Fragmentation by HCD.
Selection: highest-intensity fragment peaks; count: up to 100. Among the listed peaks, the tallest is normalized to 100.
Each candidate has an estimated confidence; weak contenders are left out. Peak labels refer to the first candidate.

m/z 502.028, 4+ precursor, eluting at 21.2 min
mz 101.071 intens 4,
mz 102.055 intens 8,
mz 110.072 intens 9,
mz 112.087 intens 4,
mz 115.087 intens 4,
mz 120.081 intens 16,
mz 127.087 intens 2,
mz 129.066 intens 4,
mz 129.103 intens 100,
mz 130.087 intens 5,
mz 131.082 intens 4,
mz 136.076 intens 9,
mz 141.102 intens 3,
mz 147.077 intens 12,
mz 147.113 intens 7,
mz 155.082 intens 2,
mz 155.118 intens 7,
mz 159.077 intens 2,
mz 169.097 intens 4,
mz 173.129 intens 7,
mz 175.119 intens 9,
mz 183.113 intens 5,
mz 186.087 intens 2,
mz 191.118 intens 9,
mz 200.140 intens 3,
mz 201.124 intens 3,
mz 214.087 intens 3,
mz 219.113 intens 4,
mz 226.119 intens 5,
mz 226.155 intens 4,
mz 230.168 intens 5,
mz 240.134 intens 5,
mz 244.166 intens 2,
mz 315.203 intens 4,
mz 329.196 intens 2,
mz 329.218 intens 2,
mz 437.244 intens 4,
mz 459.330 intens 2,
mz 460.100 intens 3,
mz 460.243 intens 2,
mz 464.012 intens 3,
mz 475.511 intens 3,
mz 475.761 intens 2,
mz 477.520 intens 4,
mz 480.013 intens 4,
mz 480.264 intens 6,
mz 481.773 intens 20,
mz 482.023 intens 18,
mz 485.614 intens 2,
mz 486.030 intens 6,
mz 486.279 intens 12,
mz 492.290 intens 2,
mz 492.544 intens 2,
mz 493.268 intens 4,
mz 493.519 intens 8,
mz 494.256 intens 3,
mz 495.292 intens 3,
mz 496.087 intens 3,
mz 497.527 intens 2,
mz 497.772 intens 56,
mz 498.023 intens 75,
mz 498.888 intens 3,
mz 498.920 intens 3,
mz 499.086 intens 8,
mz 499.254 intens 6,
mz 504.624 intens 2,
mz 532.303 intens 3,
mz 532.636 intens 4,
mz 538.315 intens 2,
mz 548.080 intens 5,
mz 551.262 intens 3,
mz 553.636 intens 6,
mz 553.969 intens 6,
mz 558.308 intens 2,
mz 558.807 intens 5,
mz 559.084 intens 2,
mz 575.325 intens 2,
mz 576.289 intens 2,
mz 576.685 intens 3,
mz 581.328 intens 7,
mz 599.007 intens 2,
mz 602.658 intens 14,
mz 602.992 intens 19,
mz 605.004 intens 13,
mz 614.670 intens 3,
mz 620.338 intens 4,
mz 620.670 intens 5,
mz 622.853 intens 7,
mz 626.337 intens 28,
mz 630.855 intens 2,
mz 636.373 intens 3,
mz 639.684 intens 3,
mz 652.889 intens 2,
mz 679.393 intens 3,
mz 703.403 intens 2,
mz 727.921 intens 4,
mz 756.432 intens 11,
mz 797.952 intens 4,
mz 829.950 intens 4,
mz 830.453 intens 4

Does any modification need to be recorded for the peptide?
Yes, this peptide has oxidation on M4.

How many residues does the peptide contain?
18 amino acid residues.

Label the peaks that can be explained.
y2 +GA 147.08; y8^2 437.24; y10^2 +KD 558.81; y11^2 +K 622.85; y12^2 +L 679.39; y13^2 +P 727.92; y13^3 485.61; y14^2 +G 756.43; y14^3 504.62; y15^2 +M(+15.99) 829.95; y15^3 553.64; y16^3 +F 602.66; y17^3 +A 626.34; b2 +KA 200.14; b5 +FM(+15.99)G 551.26; y2-18 129.07; y15-64^2 797.95; b2-17 183.11; b3-18 329.20; parent-64^4 486.03; parent-18^4 497.53; parent-17^4 497.77; E immonium 102.06; R-17 immonium 112.09; F immonium 120.08; parent-64^4 M+1 486.28; parent-17^4 M+1 498.02; y15^3 M+1 553.97; y16^3 M+1 602.99; y15^2 M+1 830.45

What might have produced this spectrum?
KAFM(+15.99)GPLKKDRIAKEEGA
Probability correct: 99%